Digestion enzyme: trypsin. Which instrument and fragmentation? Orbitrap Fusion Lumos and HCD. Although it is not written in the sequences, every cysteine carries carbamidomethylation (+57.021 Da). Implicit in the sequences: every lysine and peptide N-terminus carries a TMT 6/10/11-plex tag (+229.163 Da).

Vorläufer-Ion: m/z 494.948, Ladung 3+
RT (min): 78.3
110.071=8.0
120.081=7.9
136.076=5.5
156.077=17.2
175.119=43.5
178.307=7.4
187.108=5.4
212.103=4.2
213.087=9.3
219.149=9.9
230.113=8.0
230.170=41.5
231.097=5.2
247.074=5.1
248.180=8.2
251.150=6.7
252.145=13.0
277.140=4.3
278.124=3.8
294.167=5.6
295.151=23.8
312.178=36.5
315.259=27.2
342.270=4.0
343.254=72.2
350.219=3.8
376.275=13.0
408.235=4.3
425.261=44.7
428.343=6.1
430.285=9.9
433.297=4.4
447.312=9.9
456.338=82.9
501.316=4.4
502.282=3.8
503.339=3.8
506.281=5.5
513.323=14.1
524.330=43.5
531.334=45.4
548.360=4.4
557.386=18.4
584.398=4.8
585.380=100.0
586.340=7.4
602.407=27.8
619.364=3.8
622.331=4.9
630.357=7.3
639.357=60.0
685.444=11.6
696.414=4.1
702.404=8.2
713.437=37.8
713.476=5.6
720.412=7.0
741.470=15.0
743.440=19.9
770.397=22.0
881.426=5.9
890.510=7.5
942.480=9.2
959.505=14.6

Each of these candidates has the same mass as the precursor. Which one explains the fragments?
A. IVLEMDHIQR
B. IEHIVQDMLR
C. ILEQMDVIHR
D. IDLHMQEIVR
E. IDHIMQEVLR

Candidate C: ILEQMDVIHR. Matches (b and y ions) = 2 for A, 3 for B, 11 for C, 2 for D and 2 for E.

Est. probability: 99%
Peak assignments:
| m/z | ion |
|---|---|
| 585.380 | b3 |
| 456.338 | b2 |
| 343.254 | b1 |
| 639.357 | y5 |
| 425.261 | y3 |
| 175.119 | y1 |
| 524.330 | y4 |
| 230.170 | intact tag |
| 713.437 | b4 |
| 312.178 | y2 |
| 315.259 | a1 |
| 295.151 | y2-NH3 |
| 770.397 | y6 |
| 557.386 | a3 |
| 959.505 | b6 |
| 685.444 | a4 |
| 942.480 | b6-NH3 |
| 110.071 | imm(H) |
| 251.150 | internal-IH |
| 428.343 | a2 |
| 881.426 | y7-NH3 |
| 294.167 | y2-H2O |
| 247.074 | internal-MD |
| 622.331 | y5-NH3 |
| 408.235 | y3-NH3 |
| 696.414 | b4-NH3 |
| 350.219 | internal-VIH |